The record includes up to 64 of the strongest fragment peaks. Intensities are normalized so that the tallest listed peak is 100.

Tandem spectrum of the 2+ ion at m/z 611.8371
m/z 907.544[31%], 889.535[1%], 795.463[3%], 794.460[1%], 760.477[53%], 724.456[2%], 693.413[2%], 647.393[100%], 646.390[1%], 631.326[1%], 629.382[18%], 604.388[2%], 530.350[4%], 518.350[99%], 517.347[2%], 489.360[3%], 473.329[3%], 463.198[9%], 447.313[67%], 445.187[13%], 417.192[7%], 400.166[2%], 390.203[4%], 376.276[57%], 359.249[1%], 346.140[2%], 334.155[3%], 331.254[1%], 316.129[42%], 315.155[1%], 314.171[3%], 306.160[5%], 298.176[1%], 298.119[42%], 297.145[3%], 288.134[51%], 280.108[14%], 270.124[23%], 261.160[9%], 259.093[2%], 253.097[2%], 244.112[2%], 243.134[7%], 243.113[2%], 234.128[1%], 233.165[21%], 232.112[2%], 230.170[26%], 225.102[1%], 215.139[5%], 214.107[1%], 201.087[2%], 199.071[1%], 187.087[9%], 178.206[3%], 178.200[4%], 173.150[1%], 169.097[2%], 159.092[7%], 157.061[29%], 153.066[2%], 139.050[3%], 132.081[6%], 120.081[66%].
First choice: EWFLEAAK(+229.16)
Chance of being right: 99%
Chemical formula: C56[13C]4H88N11[15N]O15
Error: -0.0 ppm
Cleavages seen: 6 of 7
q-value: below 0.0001
Labelled peaks:
mz,ion
376.276,y1
447.313,y2
518.350,y3
647.393,y4
760.477,y5
907.544,y6
316.129,b2
463.198,b3
359.249,y1-NH3
629.382,y4-H2O
889.535,y6-H2O
298.119,b2-H2O
445.187,b3-H2O
288.134,a2
201.087,internal EA
215.139,internal LE-CO
233.165,internal FL-CO
243.134,internal LE
261.160,internal FL
306.160,internal WF-CO
314.171,internal LEA
334.155,internal WF
390.203,internal FLE
120.081,imm(F)
159.092,imm(W)
230.170,cleaved tag

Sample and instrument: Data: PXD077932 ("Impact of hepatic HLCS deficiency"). This sample is of Mus musculus origin. The sample: run type: fraction series; material: liver; genotype: Hlcs floxed; time: 24 h fasted; tmt mix: eGFP-injected control and iCre-injected Hlcs liver knockout; fraction: 15. The protein sample was treated with trypsin for digestion. Instrument: Orbitrap Fusion Lumos (fragmentation by HCD).